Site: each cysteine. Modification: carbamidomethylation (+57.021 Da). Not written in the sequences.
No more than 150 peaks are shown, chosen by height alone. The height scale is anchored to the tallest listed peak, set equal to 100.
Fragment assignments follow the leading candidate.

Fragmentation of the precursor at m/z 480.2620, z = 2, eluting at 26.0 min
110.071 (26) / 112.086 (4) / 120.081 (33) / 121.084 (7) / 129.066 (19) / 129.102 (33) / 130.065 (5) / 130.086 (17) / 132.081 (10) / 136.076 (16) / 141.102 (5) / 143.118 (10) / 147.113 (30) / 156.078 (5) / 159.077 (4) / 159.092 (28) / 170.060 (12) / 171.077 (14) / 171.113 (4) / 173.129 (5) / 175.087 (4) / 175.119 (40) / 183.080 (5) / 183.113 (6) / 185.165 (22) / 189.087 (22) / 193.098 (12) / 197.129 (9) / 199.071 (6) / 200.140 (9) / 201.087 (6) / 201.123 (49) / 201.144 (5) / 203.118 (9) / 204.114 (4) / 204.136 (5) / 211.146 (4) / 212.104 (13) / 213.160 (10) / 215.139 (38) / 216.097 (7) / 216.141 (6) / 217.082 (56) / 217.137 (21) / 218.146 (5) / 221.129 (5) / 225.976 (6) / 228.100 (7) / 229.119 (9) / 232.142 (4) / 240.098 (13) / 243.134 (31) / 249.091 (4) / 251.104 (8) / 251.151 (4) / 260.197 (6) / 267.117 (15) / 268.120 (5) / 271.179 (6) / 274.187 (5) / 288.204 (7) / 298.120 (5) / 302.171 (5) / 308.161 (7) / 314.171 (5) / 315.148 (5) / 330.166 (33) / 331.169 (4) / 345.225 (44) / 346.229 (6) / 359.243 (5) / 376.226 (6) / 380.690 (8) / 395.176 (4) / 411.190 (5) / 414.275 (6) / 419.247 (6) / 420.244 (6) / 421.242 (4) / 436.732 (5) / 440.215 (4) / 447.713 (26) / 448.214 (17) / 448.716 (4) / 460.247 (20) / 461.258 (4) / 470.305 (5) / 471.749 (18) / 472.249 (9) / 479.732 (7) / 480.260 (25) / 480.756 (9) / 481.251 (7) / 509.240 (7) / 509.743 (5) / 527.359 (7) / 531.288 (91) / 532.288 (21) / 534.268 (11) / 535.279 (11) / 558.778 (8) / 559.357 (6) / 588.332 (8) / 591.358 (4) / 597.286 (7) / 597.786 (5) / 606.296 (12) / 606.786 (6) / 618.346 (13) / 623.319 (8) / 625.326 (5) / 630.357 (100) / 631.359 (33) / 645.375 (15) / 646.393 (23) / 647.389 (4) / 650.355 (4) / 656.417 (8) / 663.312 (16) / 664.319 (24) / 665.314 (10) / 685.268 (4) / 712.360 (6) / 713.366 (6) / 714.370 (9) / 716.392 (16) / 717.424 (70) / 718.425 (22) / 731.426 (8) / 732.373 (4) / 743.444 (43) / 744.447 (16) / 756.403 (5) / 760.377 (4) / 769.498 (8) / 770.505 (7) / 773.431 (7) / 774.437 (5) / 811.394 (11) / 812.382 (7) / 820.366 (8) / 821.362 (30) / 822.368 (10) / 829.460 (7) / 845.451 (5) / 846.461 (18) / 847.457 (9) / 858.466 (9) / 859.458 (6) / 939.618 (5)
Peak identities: 175.119: y1 +R; 232.142: y2 +G; 345.225: y3 +I; 460.247: y4 +D; 531.288: y5 +A; 630.357: y6 +V; 743.444: y7 +I; 858.466: y8 +D; 217.082: b2 +TD; 330.166: b3 +I; 199.071: b2-H2O; 597.286: b6-H2O; 189.087: a2; 302.171: a3; 471.749: precursor-NH3^2; 480.260: precursor^2; 112.086: immonium R-NH3; 331.169: b3 13C; 346.229: y3 13C; 472.249: precursor-NH3^2 13C; 532.288: y5 13C; 631.359: y6 13C; 744.447: y7 13C
Best candidate: TDIVADIGR
ID confidence: very strong
Modified residues: none; Precursor mass error: +1.1 ppm; Backbone bonds with an ion: 8 of 8; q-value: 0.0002; Neutral mass: 958.509 Da
Likely interfering peptide: LEASSLALR (2+, m/z 480.28): 243.134: b2; 288.204: y2; 314.171: b3; 359.243: y3; 559.357: y5; 646.393: y6; 717.424: y7

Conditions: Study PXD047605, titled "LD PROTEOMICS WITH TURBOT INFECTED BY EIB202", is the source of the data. Organism of origin: Scophthalmus maximus. The sample: material: liver lipid droplets; time: 48 hours post-injection; treatment: PBS injection (control). Proteolysis: trypsin. Peptides were fragmented with HCD and the spectra were recorded on Q Exactive HF.